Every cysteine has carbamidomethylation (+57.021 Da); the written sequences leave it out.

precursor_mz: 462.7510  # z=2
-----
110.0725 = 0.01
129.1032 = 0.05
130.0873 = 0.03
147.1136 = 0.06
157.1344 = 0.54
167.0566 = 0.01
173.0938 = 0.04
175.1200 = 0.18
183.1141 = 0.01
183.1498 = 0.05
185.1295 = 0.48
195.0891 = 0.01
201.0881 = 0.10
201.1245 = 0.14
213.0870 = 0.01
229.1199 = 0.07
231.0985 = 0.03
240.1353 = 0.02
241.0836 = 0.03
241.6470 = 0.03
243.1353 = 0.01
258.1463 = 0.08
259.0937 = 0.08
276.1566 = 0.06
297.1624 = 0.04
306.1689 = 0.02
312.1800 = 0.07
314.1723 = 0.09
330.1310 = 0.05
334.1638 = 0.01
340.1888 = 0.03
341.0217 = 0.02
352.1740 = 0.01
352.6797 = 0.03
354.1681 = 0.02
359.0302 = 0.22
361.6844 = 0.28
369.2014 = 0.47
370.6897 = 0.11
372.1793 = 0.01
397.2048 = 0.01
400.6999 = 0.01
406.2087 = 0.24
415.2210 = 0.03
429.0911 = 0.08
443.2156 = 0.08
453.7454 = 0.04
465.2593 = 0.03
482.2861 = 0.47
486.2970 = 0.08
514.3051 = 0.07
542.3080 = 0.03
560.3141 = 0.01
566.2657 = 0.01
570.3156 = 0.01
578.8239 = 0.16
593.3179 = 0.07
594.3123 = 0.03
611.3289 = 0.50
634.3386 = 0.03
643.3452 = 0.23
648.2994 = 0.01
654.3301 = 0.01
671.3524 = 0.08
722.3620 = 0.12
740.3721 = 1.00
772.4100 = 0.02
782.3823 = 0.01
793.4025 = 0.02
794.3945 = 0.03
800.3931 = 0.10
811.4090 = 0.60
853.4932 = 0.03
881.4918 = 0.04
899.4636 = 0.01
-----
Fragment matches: 175.12 is y(1) | 312.18 is y(2) | 369.20 is y(3) | 482.29 is y(4) | 241.65 is y(4)++ | 611.33 is y(5) | 306.17 is y(5)++ | 740.37 is y(6) | 370.69 is y(6)++ | 811.41 is y(7) | 406.21 is y(7)++ | 185.13 is b(2) | 314.17 is b(3) | 443.22 is b(4) | 352.17 is y(3)-NH3 | 465.26 is y(4)-NH3 | 593.32 is y(5)-H2O | 297.16 is y(5)-H2O++ | 722.36 is y(6)-H2O | 361.68 is y(6)-H2O++ | 793.40 is y(7)-H2O | 397.20 is y(7)-H2O++ | 157.13 is a(2) | 415.22 is a(4) | 453.75 is prec-H2O++ | 173.09 is internal-AE-CO | 195.09 is internal-GH | 201.09 is internal-AE | 231.10 is internal-EE-CO | 241.08 is internal-EE-H2O | 243.14 is internal-EL | 259.09 is internal-EE | 330.13 is internal-AEE | 354.17 is internal-EEL-H2O | 372.18 is internal-EEL | 110.07 is immonium H
Potential peptides:
1. LAEELGHR: 0.99
Modifications: none
Elemental formula: C39H65N13O13
Calculated mass: 923.4825 Da
Error: +5.4 ppm
Matched intensity: 74%
Bond coverage: 7 of 7
Neutral mass: 923.487 Da
Residues the ladder does not order: none

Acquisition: Species: Homo sapiens. Dissociation method: HCD.